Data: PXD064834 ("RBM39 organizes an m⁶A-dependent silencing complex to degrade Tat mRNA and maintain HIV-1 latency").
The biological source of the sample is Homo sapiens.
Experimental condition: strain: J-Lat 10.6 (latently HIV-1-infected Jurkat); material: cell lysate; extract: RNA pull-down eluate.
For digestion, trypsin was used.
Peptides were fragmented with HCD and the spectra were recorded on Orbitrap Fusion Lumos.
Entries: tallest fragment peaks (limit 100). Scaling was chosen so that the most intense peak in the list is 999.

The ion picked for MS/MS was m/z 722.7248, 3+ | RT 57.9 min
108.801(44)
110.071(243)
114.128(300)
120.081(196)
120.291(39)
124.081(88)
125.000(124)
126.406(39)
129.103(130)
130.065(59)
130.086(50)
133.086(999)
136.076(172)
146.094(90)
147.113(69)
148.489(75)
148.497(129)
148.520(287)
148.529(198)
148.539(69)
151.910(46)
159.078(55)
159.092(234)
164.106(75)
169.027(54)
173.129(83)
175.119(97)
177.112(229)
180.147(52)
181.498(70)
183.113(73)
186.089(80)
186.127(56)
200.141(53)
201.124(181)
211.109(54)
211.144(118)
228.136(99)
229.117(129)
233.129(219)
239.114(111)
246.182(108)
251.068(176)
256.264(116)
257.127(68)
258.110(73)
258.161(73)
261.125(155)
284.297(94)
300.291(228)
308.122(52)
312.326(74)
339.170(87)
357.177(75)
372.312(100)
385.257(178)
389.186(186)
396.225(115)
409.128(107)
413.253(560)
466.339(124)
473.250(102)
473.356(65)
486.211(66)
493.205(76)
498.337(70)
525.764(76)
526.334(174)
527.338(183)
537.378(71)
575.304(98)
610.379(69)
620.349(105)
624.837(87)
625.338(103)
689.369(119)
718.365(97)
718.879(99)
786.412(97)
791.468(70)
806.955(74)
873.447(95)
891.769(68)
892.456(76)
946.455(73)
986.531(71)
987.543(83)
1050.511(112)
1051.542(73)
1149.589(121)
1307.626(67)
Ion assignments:
110.07,imm. H
120.08,imm. F
129.10,y_1-H2O
130.09,y_1-NH3
147.11,y_1
159.09,imm. W
201.12,a_2
211.11,b_2-H2O
229.12,b_2
246.18,y_2
339.17,b_3-H2O
357.18,b_3
486.21,b_4
525.76,b_9-NH3 2+
689.37,y_6
786.41,y_7
873.45,y_8
986.53,y_9
987.54,y_9 13C
1050.51,b_9-NH3
Top hit: [Formyl]-SLQELFLAHILSPWGAEVK, probability 65%; S[Formyl]LQELFLAHILSPWGAEVK, probability 5%; anything else, probability 30%
Precursor neutral mass: 2165.153 Da